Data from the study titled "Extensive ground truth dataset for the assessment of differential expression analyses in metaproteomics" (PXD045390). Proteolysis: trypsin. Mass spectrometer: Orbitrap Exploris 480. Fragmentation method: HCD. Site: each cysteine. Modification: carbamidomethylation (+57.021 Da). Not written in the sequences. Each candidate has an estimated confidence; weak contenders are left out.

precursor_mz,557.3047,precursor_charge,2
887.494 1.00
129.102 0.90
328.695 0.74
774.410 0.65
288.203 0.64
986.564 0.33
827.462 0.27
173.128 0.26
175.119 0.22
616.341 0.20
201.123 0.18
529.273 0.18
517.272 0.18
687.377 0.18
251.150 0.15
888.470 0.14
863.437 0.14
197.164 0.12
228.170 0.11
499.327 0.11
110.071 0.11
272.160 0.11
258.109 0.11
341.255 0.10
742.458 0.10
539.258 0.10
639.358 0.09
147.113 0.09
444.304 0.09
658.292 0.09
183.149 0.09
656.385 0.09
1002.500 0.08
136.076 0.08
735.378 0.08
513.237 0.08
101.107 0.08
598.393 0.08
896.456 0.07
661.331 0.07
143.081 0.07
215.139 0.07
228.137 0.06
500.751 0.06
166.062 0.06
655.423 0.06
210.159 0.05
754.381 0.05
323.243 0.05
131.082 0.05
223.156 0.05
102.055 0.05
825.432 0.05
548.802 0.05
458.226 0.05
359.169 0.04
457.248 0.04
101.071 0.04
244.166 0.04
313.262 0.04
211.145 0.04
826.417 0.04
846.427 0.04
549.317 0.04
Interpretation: SLAADPDRLR, probability 99%
Mods: none
Residues the ladder does not order: S1-L2, A4-D5, P6-D7
Assignments: [(173.128, "a2+"), (175.119, "y1+"), (201.123, "b2+"), (244.166, "a3+"), (258.109, "AAD internal"), (272.160, "b3+"), (288.203, "y2+"), (328.695, "y5++"), (444.304, "y3+"), (457.248, "y8++"), (458.226, "b5+"), (639.358, "y5-NH3+"), (656.385, "y5+"), (754.381, "y6-NH3+"), (896.456, "y8-NH3+")]
Another precursor seems to contribute: KVISAVGGDIR (2+), giving b2+ 228.170, b3+ 341.255, b5+ 499.327, y5+ 517.272, b6+ 598.393, y6+ 616.341, y7+ 687.377, y8+ 774.410, b9+ 827.462, y9+ 887.494, y10+ 986.564